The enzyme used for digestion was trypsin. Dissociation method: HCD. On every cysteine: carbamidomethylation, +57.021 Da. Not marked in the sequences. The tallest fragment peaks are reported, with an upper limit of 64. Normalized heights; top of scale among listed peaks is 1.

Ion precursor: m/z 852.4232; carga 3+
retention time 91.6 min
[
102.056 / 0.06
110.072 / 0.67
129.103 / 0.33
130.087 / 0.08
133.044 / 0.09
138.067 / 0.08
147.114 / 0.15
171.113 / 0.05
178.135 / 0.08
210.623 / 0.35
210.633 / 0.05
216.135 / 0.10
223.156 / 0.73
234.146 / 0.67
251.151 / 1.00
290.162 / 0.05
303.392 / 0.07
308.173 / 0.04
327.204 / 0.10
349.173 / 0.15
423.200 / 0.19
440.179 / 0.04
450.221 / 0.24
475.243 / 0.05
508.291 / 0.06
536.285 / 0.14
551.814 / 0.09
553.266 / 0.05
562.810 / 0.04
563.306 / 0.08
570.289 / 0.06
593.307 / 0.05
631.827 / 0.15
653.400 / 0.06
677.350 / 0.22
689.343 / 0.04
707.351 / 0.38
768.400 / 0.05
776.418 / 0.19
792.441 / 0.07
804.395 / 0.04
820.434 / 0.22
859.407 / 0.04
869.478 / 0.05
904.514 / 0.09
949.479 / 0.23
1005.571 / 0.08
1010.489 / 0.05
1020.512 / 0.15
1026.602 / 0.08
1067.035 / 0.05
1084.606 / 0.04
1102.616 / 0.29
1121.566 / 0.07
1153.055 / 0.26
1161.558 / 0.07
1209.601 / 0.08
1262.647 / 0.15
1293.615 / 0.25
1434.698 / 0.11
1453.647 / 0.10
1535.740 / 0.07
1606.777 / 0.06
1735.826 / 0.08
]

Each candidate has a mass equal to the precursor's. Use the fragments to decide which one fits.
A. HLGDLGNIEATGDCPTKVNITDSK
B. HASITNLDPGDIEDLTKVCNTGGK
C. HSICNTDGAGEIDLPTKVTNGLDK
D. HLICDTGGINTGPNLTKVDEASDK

The answer is A. Counting the matched b and y ions gives 36 for A, 6 for B, 2 for C and 5 for D.

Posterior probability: 99%
Peak annotations: {"102.056": "immonium E", "110.072": "immonium H", "129.103": "y1-H2O+", "130.087": "y1-NH3+", "133.044": "immonium C(cam)", "147.114": "y1+", "171.113": "int. LG", "216.135": "y2-H2O+", "223.156": "a2+", "234.146": "y2+", "251.151": "b2+", "290.162": "b3-H2O+", "308.173": "b3+", "327.204": "int. PTK", "349.173": "y3+", "423.200": "b4+", "450.221": "y4+", "475.243": "b9++", "508.291": "a5+", "536.285": "b5+", "551.814": "y10++", "563.306": "y5+", "593.307": "b6+", "631.827": "y11++", "653.400": "int. PTKVNI", "677.350": "y6+", "689.343": "y12++", "707.351": "b7+", "776.418": "y7+", "792.441": "a8+", "820.434": "b8+", "859.407": "y16-H2O++", "904.514": "y8+", "949.479": "b9+", "1005.571": "y9+", "1010.489": "y19++", "1020.512": "b10+", "1067.035": "y20++", "1084.606": "y10-H2O+", "1102.616": "y10+", "1121.566": "b11+", "1153.055": "y22++", "1161.558": "b22++", "1209.601": "y23++", "1262.647": "y11+", "1293.615": "b13+", "1434.698": "y13+", "1453.647": "b14+", "1535.740": "y14+", "1606.777": "y15+", "1735.826": "y16+"}